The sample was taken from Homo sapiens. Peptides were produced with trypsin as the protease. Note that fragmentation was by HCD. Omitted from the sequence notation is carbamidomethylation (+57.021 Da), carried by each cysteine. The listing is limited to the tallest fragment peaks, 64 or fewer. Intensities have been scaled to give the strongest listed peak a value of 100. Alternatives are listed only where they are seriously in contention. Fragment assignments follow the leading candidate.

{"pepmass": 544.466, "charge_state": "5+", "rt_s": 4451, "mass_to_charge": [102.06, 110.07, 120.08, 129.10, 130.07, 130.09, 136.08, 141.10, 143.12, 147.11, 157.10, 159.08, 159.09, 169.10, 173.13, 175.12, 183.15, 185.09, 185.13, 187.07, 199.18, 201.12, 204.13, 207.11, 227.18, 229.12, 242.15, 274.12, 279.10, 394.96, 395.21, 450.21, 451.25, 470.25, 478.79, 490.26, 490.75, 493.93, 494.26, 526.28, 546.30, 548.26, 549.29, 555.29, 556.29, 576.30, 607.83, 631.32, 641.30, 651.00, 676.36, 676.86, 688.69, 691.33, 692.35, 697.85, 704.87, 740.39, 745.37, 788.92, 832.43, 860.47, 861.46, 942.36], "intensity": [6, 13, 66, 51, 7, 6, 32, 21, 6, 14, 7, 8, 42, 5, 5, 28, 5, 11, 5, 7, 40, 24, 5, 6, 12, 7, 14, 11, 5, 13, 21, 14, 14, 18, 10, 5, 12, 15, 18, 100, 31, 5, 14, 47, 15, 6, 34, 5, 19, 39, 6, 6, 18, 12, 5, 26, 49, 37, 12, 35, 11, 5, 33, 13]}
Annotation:
ion	m/z
y1 +R	175.12
y9(2+)	478.79
y11(2+) +EE	607.83
y12(2+) +H	676.36
y12(3+)	451.25
y13(2+) +G	704.87
y13(3+)	470.25
y14(2+) +A	740.39
y14(3+)	493.93
y15(2+) +P	788.92
y15(3+)	526.28
y16(2+) +S	832.43
y16(3+)	555.29
y18(3+) +DL	631.32
b8	942.36
b3-H2O	274.12
a2	207.11
PA-CO internal	141.10
SP-CO internal	157.10
DA-CO internal	159.08
PA internal	169.10
LS-CO internal	173.13
SP internal	185.09
AL internal	185.13
DA internal	187.07
LS internal	201.12
DL internal	229.12
YD internal	279.10
imm E	102.06
imm H	110.07
imm F	120.08
imm Y	136.08
imm W	159.09
y14(3+)+i	494.26
y12(2+)+i	676.86
Proposed sequence: FSGWYDADLSPAGHEEAKRGGQALR (confidence 90%)
Intensity explained: 61%
Source protein: Phosphoglycerate mutase 1 (PGAM1, P18669)
Location: 22-46
Protein's organism: Homo sapiens
Precursor neutral mass: 2717.294 Da